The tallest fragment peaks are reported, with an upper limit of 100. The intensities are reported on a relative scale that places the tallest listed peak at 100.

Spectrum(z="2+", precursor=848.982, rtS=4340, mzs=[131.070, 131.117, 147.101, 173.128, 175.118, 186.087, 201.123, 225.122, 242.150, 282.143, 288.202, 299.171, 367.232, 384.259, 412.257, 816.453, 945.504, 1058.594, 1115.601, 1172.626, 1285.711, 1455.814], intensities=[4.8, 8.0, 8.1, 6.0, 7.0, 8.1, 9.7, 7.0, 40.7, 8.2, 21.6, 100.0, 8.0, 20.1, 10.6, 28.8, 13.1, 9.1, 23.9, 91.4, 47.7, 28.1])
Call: IQGLIGGLEAQLSELR 99%
Molecular formula: C74H129N21O24 | Monoisotopic mass: 1695.9519 Da | Matched intensity: 94% | Cleavages seen: 10 of 15 | Protein match: Keratin, type I cytoskeletal 15 (KRT15, P19012) | Position in protein: 364-379 | Order taken from the database: I1-Q2, A10-E14
What each peak is: int LS-CO 173.128, y1 175.118, int QG 186.087, int LS 201.123, b2-NH3 225.122, b2 242.150, b3-NH3 282.143, y2 288.202, b3 299.171, a4 384.259, b4 412.257, y7 816.453, y8 945.504, y9 1058.594, y10 1115.601, y11 1172.626, y12 1285.711, y14 1455.814

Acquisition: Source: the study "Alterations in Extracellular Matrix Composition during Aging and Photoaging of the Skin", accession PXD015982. The origin of the sample is Homo sapiens. Sample conditions: material: skin, forearm (sun-exposed). Digestion: trypsin. MS instrument: LTQ Orbitrap Velos.